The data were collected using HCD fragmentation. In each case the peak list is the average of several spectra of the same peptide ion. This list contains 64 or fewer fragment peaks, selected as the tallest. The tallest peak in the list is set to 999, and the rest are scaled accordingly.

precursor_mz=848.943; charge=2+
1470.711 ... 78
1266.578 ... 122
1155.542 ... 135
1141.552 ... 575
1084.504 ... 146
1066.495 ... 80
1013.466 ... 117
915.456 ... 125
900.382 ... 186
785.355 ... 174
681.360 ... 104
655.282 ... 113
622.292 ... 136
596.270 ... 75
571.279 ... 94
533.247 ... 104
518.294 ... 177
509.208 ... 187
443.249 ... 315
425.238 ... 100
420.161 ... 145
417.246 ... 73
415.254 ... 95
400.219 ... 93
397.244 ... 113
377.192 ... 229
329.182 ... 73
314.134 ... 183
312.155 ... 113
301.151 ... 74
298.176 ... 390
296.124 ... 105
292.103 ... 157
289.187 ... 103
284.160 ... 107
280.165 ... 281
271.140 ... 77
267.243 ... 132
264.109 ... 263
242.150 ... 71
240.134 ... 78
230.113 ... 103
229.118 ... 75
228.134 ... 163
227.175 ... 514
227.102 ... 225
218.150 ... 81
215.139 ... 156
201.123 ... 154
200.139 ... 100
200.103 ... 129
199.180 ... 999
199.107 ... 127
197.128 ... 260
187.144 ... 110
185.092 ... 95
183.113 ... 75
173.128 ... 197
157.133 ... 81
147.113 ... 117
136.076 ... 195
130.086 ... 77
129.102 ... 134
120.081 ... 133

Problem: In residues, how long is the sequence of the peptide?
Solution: Residues: 15.

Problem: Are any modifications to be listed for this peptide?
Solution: No modification to report.

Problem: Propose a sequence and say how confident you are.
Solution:
* LITDLPESFYTQAAK, 0.99

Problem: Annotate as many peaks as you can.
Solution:
- 199.180: a2
- 1141.552: y10
- 227.175: b2
- 443.249: b4
- 136.076: imm(Y)
- 314.134: int PES
- 518.294: y5
- 201.123: y2-17
- 129.102: y1-18
- 120.081: imm(F)
- 915.456: y8
- 147.113: y1
- 296.124: int PES-18
- 681.360: y6
- 289.187: y3
- 425.238: b4-18
- 200.139: y2-18
- 415.254: a4
- 571.279: y10^2+
- 400.219: y4-17
- 218.150: y2
- 1470.711: y13
- 271.140: int QAA
- 130.086: y1-17
- 301.151: int TQA
- 417.246: y4

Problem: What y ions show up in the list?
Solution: y1, y2, y3, y4, y5, y6, y8, y10 and y13.

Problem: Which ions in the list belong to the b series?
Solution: b2 and b4.

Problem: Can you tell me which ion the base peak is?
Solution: For m/z 199.180, the assignment is a2: the first 2 residues (LI), charge 1+, minus CO.

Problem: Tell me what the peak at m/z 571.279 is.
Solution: m/z: 571.279 | Ion: y10^2+ | Description: the last 10 residues (PESFYTQAAK), charge 2+